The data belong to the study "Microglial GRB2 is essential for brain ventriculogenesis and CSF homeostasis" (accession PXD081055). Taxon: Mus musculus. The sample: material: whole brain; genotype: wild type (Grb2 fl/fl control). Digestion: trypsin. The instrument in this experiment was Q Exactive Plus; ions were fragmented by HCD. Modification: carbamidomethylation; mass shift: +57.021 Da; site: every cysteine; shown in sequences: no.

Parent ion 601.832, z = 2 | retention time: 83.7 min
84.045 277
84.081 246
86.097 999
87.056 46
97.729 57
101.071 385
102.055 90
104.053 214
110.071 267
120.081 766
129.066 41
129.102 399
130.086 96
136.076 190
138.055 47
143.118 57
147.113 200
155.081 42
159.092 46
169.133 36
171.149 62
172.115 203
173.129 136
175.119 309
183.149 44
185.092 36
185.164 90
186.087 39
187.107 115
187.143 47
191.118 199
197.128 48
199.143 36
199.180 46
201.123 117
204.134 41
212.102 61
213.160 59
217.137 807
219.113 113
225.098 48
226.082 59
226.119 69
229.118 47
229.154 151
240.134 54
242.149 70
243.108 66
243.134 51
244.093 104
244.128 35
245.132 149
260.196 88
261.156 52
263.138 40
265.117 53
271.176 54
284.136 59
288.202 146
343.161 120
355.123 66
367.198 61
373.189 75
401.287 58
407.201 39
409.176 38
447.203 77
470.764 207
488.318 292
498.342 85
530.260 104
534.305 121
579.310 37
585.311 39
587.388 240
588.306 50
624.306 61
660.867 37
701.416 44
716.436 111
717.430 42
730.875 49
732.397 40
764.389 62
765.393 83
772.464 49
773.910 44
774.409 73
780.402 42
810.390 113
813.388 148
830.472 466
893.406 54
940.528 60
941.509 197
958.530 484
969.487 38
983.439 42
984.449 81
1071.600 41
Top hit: MLQNLVSEIR
Confidence in the match: secure, 99%
Modifications: none; Molecular formula: C51H91N15O16S; Calculated mass: 1201.6489 Da; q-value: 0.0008; Order not fixed by the main ion series: M1-L2, N4-E8
What each peak is: 175.119 y1, 288.202 y2, 830.472 y7, 958.530 y8, 245.132 b2, 373.189 b3, 271.176 y2-NH3, 940.528 y8-H2O, 941.509 y8-NH3, 470.764 y8-H2O++, 217.137 a2, 84.045 imm. E-H2O, 86.097 imm. L/I, 87.056 imm. N, 101.071 imm. Q, 102.055 imm. E, 104.053 imm. M